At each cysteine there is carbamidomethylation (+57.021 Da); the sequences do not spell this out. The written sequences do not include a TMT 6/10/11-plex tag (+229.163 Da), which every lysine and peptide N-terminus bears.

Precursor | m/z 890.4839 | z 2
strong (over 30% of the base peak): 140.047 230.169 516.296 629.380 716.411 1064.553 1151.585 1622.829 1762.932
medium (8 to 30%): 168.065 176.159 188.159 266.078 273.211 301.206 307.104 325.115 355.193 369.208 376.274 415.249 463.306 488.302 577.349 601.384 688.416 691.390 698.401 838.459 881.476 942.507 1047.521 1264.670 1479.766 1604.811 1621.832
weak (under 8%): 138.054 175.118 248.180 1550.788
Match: ANTLSPEFNNSK
Estimated confidence: confident
Chemical formula: C72[13C]8H128N18[15N]2O25
Mass error: -2.0 ppm
Explained intensity: 68%
Cleavages seen: 10 of 11
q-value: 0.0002
Protein's organism: Nematostella vectensis
Order taken from the database: P6-E7
Fragment ions: whole tag at 230.169; a1 at 273.211; b1 at 301.206; y1 at 376.274; b2 at 415.249; y2 at 463.306; a3 at 488.302; b3 at 516.296; y3 at 577.349; a4 at 601.384; b4 at 629.380; a5 at 688.416; y4 at 691.390; b5-18 at 698.401; b5 at 716.411; y5 at 838.459; parent-18^2+ at 881.476; b7 at 942.507; y7-17 at 1047.521; y7 at 1064.553; y8 at 1151.585; y9 at 1264.670; y11 at 1479.766

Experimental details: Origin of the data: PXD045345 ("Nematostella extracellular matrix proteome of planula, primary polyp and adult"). In terms of species, the sample is from Nematostella vectensis. Experimental condition: material: decellularized mesoglea (extracellular matrix). Digestion: trypsin. Data were collected on Q Exactive.